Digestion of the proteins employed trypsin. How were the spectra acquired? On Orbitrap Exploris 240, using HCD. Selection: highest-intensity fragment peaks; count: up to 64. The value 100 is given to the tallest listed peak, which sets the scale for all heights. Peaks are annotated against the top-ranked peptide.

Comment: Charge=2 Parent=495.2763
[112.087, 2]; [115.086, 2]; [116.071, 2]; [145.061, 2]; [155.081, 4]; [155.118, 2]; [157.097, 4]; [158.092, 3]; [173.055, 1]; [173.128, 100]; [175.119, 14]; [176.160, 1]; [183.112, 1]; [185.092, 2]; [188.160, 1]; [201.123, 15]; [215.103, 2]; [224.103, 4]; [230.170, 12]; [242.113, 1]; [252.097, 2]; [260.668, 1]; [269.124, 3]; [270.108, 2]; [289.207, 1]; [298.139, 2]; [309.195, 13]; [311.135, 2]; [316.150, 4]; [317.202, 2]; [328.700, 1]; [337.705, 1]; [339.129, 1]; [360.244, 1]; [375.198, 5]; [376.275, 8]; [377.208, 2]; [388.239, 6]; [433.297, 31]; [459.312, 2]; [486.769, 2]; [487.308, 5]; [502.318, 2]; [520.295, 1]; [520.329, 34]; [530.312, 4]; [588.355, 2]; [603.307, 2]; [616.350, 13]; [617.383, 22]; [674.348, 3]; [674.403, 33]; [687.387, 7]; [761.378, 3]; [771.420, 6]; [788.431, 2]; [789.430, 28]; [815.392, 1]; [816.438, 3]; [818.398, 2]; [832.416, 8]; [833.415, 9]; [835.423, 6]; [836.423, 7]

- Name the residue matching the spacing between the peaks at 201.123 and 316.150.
  The step is 115.027; aspartate (D) has residue mass 115.027 and matches it.

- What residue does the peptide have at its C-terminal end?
  That is lysine (K).

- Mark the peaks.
  * 145.061 = int(SG)
* 155.081 = int(GP)
* 157.097 = int(PS-CO)
* 173.055 = int(DG)
* 173.128 = a2
* 183.112 = b2-H2O
* 185.092 = int(PS)
* 201.123 = b2
* 215.103 = int(VD)
* 224.103 = int(GPS-H2O)
* 230.170 = whole tag
* 242.113 = int(GPS)
* 270.108 = int(DGP)
* 298.139 = b3-H2O
* 309.195 = y4++
* 316.150 = b3
* 328.700 = y5-H2O++
* 337.705 = y5++
* 376.275 = y1
* 433.297 = y2
* 502.318 = y3-H2O
* 520.329 = y3
* 617.383 = y4
* 674.403 = y5
* 771.420 = y6-H2O
* 789.430 = y6

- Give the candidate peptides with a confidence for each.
  TVDGPSGK[TMT6plex]
Confidence in the match: confident, 99%

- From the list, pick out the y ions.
  y1, y2, y3, y4, y5 and y6.